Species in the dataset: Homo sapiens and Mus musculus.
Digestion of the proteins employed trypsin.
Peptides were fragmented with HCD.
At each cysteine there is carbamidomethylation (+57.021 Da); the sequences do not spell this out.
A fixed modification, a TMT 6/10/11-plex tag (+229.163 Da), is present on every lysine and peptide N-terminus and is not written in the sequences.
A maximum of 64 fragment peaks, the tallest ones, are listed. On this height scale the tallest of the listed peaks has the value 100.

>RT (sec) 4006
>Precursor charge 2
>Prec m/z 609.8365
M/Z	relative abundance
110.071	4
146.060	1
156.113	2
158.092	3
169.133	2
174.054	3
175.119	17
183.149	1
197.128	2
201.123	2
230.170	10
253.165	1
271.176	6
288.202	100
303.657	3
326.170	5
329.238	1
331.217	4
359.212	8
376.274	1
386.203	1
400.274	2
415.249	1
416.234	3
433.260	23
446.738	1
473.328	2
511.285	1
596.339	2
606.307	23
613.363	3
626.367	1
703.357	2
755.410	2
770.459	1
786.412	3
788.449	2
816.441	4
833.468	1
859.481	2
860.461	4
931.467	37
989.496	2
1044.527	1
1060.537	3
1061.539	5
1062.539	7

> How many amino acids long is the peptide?
8 residues long.

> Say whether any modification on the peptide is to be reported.
Yes, this peptide has oxidation to kynurenine on W3.

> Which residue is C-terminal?
R, that is, arginine.

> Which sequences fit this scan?
EGW[+3.9949]PLDIR (fairly high, 90%)

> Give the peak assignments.
158.092,y1-NH3
175.119,y1
230.170,intact tag
271.176,y2-NH3
288.202,y2
326.170,int PLD
331.217,a1
359.212,b1
386.203,y3-NH3
416.234,b2
596.339,y5-NH3
606.307,b3
613.363,y5
703.357,b4
786.412,y6-NH3
788.449,a5
816.441,b5
860.461,y7
931.467,b6

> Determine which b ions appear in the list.
b1, b2, b3, b4, b5 and b6.